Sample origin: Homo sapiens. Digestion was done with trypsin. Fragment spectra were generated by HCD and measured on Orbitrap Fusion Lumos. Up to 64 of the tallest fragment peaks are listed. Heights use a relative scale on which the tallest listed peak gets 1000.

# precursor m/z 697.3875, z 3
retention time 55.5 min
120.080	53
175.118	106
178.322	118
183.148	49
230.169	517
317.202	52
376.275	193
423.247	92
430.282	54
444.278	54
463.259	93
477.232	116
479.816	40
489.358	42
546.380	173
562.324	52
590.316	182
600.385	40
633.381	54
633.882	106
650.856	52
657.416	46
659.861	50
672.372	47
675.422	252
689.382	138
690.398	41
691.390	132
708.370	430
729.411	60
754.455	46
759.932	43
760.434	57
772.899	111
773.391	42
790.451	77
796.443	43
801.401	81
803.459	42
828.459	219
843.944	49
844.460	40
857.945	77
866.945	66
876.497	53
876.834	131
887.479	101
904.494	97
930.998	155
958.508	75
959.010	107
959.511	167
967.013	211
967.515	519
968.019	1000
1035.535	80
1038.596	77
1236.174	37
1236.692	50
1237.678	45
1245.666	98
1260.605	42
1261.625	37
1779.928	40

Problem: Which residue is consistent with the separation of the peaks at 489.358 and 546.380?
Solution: A gap of 57.022 fits glycine (G), residue mass 57.021.

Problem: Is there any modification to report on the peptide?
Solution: Yes. Modification(s): a TMT 6/10/11-plex tag on the N-terminus, carbamidomethylation on C2 and a TMT 6/10/11-plex tag on K14.

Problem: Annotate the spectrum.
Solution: cleaved tag = 230.169, b1 = 317.202, y1 = 376.275, b5^2 = 423.247, b6-NH3^2 = 463.259, b2 = 477.232, y2 = 489.358, y3 = 546.380, a3 = 562.324, b3 = 590.316, b9^2 = 650.856, y4-H2O = 657.416, y4 = 675.422, b4 = 689.382, prec-H2O^3 = 691.390, b10^2 = 708.370, y5 = 790.451, b12^2 = 801.401, b5-NH3 = 828.459, b13^2 = 857.945, y13^2 = 887.479, y6 = 904.494, y7 = 1035.535, b7-NH3 = 1038.596, y9 = 1245.666

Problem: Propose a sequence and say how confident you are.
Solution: [+229.1629]-SC[+57.0215]LVRPLMNDEGLK[+229.1629]
Reliability: very high

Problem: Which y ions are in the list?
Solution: y1, y2, y3, y4, y5, y6, y7, y9 and y13.

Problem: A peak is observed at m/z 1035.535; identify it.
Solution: Assignment for m/z 1035.535: y7, i.e. the last 7 residues (MNDEGLK), charge 1+.

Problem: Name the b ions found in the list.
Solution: b1, b2, b3, b4, b5, b9, b10, b12 and b13.

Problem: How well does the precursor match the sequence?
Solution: From the calculated m/z, 697.3883, an error of -1.1 ppm follows.